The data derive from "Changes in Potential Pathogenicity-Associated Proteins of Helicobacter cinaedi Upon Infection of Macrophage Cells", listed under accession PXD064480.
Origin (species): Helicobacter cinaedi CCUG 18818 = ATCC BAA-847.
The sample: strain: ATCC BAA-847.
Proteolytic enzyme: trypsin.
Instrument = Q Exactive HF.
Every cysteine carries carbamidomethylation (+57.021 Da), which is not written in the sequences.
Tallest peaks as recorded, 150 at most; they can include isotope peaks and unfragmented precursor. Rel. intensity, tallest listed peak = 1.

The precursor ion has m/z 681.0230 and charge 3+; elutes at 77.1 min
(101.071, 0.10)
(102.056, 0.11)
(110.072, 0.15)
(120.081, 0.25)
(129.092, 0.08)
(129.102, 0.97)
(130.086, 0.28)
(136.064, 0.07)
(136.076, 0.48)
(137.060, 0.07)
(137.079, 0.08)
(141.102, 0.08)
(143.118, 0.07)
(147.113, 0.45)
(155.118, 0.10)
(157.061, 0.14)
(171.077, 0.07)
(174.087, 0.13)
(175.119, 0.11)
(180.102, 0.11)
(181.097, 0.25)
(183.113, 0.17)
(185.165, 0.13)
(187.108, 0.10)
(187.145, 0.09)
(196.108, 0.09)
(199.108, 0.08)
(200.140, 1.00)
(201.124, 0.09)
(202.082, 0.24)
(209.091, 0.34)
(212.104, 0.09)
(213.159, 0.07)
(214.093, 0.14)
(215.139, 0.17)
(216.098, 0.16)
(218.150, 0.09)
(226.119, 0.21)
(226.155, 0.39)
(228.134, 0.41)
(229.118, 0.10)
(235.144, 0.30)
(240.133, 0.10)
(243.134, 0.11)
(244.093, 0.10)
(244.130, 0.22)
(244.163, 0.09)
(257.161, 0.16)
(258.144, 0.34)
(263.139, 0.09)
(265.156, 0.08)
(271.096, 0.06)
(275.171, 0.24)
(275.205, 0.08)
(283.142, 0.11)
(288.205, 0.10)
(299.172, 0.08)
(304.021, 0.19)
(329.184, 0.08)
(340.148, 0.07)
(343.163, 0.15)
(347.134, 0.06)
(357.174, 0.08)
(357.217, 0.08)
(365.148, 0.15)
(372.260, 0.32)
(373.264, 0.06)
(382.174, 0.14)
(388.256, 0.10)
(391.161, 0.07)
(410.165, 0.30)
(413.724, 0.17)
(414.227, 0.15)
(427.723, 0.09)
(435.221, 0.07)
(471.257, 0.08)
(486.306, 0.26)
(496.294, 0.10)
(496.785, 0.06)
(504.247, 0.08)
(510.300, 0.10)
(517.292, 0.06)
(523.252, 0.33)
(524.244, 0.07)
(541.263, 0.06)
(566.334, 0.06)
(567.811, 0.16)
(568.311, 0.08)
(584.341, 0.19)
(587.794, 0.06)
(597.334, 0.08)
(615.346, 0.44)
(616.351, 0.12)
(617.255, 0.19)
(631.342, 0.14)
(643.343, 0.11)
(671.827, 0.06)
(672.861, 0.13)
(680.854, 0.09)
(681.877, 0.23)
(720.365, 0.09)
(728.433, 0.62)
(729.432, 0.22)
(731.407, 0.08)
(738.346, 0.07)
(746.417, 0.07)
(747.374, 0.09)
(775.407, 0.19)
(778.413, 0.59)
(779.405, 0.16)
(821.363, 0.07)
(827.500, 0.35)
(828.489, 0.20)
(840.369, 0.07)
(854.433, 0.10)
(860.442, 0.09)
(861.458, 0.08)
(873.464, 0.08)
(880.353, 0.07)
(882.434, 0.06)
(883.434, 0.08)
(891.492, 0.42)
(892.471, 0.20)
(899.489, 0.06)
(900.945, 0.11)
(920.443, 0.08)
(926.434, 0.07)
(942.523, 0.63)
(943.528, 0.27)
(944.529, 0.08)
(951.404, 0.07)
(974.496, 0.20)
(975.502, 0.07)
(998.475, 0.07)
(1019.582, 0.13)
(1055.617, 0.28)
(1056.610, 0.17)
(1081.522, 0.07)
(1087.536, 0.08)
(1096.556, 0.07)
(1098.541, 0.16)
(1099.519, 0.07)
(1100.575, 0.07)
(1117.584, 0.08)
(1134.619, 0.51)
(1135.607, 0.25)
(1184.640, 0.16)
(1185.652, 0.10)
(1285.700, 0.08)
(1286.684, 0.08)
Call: EPSNLNTTELDVIENPKK
Confidence in the match: 99%
Competing matches: none
Formula: C87H145N23O33
Theoretical neutral mass: 2040.0375 Da
Precursor error: +4.7 ppm
Matched intensity: 33%
Backbone bonds with an ion: 12 of 17
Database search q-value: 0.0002
Species: Helicobacter cinaedi
Measured neutral mass: 2040.047 Da
Residues whose order the peaks leave open: E1-L5, N6-T7
Matched peaks: a1 102.056, y1-H2O 129.102, y1-NH3 130.086, y1 147.113, a2 199.108, b2-H2O 209.091, y4-NH3(2+) 235.144, y2 275.205, y5-H2O(2+) 299.172, internal LNT 329.184, y3 372.260, y3 M+1 373.264, b4-H2O 410.165, y4 486.306, b5-H2O 523.252, b5-NH3 524.244, b5 541.263, y5-H2O 597.334, y5 615.346, y5 M+1 616.351, y11(2+) 643.343, y6 728.433, y6 M+1 729.432, b7-H2O 738.346, y7 827.500, b8-NH3 840.369, y8 942.523, y8 M+1 943.528, y8 M+2 944.529, y9 1055.617, b10-H2O 1081.522, b10 1099.519, y10 1184.640, y10 M+1 1185.652, y11 1285.700